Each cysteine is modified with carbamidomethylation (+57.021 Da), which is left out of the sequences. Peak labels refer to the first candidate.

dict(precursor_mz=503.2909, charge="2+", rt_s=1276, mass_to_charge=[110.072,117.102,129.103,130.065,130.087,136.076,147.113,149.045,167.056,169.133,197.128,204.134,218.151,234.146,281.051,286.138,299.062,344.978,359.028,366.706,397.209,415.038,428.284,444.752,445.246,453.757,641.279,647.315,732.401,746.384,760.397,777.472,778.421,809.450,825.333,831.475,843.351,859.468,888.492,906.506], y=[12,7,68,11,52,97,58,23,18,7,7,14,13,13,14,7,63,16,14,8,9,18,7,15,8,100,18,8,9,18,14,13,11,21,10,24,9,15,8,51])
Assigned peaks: 129.103 = y1-18, 130.087 = y1-17, 136.076 = immonium Y, 147.113 = y1, 169.133 = a2, 197.128 = b2, 444.752 = y7-18(2+), 445.246 = y7-17(2+), 453.757 = y7(2+), 647.315 = int PYRET, 746.384 = b6, 760.397 = int PYRETI, 809.450 = y6, 831.475 = a7, 859.468 = b7, 888.492 = y7-18, 906.506 = y7
Plausible peptides: {"VPYRETIK": "98%"}
Elemental formula: C46H76N12O13; Precursor mass error: +1.8 ppm; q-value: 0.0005; Protein's organism: Clostridioides difficile; Neutral mass: 1004.567 Da

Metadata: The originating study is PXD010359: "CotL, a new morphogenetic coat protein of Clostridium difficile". The sample was prepared from Clostridioides difficile 630. Conditions of this sample: strain: 630; material: spores; extract: total spore proteins, urea 8 M. Digestion protease: trypsin. The instrument in this experiment was Q Exactive HF; ions were fragmented by HCD.